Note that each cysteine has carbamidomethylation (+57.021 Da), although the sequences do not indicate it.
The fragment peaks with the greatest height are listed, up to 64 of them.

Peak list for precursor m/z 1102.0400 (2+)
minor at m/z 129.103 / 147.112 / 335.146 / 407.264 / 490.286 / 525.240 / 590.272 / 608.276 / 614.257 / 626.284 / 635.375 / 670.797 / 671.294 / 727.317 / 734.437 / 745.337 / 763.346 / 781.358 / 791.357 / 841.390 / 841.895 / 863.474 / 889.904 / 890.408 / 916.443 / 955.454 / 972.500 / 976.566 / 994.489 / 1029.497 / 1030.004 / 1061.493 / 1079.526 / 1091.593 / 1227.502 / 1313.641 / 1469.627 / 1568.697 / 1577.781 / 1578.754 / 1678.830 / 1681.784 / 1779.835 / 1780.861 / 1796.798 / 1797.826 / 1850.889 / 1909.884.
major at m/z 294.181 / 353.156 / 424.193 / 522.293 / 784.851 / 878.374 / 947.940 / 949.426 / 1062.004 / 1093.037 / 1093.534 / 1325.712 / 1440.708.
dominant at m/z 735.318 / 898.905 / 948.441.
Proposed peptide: NTHATTHN(deam)AYDLEVIDIFK
How sure: 99%
PTMs: deamidation on N8; Precursor error: +2.8 ppm; Bond coverage: 16 of 18; Source protein: Poly [ADP-ribose] polymerase 1 (PARP1, P09874)
Ions assigned: {"y1-H2O": 129.103, "y1": 147.112, "y2": 294.181, "b3-H2O": 335.146, "b3": 353.156, "y3": 407.264, "b4": 424.193, "y4": 522.293, "b5": 525.240, "b6-H2O": 608.276, "b11^2": 614.257, "b6": 626.284, "y5": 635.375, "b12^2": 670.797, "b12^2 iso1": 671.294, "y6": 734.437, "b13^2": 735.318, "b7-H2O": 745.337, "b7": 763.346, "b14^2": 784.851, "b15^2": 841.390, "b15^2 iso1": 841.895, "b8": 878.374, "b16-H2O^2": 889.904, "b16-H2O^2 iso1": 890.408, "b16^2": 898.905, "b17^2": 955.454, "y8": 976.566, "y17^2": 994.489, "y9": 1091.593, "p-H2O^2": 1093.037, "p-NH3^2": 1093.534, "b11": 1227.502, "y11": 1325.712, "y12": 1440.708, "b13": 1469.627, "b14": 1568.697, "y13": 1577.781, "y14": 1678.830, "b15": 1681.784, "b16": 1796.798, "b17": 1909.884}

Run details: The material is from Homo sapiens. HEK293 protein digest; peptides focused on 7 cm IPG strips (pH 3-10 linear or other gradients), strips cut into pieces, peptides eluted and analysed by LC-MS/MS on a Q Exactive. Conditions of this sample: run type: fraction series; strain: HEK293; material: cells; fraction: 07. The enzyme used for digestion was trypsin. Fragmentation: HCD.